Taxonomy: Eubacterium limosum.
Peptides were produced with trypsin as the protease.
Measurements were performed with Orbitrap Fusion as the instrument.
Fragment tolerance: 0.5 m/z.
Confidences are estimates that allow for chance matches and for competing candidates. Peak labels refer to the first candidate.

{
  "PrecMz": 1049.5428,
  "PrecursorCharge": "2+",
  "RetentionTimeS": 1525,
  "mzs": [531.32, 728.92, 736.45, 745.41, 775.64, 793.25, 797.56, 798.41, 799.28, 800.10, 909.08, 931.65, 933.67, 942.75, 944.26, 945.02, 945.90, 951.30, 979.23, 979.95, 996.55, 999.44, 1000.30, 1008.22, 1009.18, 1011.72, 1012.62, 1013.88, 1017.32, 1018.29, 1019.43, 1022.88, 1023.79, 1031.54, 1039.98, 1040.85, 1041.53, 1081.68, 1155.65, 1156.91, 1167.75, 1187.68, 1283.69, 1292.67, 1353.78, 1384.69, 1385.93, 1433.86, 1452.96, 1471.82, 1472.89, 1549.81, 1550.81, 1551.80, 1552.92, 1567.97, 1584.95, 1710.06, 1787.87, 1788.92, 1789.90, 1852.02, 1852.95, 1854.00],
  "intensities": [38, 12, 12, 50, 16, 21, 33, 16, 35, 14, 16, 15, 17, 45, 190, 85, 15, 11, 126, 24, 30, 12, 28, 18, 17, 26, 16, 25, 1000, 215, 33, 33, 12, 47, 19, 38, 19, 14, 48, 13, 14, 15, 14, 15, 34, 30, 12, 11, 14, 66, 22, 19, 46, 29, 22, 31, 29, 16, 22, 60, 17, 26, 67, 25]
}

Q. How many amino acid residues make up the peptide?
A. Number of residues: 20.

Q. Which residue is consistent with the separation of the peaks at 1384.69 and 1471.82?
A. The spacing comes out at 87.13. That corresponds to serine (S), residue mass 87.03.

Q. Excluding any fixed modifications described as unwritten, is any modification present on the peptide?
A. No.

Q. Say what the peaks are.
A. 531.32 y5 | 745.41 y7 +VD | 1155.65 y11 | 1384.69 y13 +TQ | 1471.82 y14 +S | 1584.95 y15 +I | 793.25 y15(2+) | 942.75 y18(2+) +TVV | 1000.30 y19(2+) +D | 1353.78 b13 | 797.56 b8-H2O | 1550.81 b15-NH3 | 1040.85 parent-H2O(2+) | 798.41 b8-H2O isotope | 1472.89 y14 isotope | 1551.80 b15-NH3 isotope

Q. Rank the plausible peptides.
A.
- VDTVVISTQHSADVDAATIR	0.99

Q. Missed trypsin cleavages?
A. Zero missed sites.

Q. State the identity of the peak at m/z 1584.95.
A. m/z 1584.95 is assigned as y15, that is, the last 15 residues (ISTQHSADVDAATIR), charge 1+.